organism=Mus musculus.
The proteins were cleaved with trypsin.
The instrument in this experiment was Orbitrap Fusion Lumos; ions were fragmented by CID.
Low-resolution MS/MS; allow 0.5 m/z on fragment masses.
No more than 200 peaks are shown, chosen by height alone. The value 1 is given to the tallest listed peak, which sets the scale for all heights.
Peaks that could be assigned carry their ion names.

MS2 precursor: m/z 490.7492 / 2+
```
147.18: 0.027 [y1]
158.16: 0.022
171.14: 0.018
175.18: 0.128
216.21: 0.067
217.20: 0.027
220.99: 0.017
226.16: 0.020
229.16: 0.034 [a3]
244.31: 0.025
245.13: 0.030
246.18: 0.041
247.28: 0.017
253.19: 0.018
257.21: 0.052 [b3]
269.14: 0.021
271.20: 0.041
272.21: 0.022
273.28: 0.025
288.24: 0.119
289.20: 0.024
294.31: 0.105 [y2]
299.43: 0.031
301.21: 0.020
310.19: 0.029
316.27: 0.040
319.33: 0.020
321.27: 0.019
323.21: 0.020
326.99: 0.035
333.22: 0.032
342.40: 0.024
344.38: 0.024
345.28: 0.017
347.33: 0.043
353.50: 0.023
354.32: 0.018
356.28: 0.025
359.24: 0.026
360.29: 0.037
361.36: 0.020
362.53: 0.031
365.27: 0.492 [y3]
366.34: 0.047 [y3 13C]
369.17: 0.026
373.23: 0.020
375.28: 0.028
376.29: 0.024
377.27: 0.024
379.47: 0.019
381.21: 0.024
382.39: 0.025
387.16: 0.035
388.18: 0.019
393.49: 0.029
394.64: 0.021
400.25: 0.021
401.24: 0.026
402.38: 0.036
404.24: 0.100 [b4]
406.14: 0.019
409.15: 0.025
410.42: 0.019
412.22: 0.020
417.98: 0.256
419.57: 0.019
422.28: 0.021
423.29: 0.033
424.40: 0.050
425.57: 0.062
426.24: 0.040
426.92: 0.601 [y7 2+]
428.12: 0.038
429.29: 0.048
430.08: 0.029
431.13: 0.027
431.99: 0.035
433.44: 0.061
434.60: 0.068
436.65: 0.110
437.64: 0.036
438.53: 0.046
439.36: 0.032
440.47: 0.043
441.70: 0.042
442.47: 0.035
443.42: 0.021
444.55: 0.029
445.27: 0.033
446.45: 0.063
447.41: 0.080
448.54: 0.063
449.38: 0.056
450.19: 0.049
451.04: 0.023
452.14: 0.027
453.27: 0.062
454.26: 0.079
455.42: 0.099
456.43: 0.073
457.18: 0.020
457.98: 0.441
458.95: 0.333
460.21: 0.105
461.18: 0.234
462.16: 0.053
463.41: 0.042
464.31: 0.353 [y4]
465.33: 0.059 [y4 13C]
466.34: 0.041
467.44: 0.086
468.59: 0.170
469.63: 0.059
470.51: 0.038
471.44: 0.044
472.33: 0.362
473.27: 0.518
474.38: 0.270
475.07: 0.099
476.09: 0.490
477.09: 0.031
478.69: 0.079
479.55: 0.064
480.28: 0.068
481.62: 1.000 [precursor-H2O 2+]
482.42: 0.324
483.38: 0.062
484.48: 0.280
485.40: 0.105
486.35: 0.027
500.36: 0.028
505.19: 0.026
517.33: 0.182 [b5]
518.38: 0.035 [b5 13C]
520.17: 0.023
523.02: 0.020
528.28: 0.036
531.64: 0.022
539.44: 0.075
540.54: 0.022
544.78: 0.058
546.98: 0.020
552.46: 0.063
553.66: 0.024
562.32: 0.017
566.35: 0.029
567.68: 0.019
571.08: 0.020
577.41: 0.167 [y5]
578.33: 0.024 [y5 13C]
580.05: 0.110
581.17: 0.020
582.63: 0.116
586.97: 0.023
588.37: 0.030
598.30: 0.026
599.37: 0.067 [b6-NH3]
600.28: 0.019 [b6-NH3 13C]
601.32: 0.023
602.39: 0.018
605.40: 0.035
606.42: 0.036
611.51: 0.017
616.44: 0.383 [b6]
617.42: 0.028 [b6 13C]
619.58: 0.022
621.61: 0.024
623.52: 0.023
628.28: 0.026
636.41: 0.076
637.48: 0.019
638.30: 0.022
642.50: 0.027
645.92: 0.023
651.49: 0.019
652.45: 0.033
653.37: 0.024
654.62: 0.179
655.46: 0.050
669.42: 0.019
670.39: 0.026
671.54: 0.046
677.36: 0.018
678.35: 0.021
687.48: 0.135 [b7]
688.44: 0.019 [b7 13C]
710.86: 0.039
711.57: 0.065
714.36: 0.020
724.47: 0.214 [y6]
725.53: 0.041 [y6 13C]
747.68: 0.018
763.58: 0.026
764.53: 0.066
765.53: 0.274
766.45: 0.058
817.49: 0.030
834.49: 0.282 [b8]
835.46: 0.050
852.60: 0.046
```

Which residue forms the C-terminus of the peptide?
Lysine [K].

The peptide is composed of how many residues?
9 residues.

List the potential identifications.
1. GAQM[Oxidation]IVAM[Oxidation]K (prob. 99%)

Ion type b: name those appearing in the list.
b3, b4, b5, b6, b7 and b8.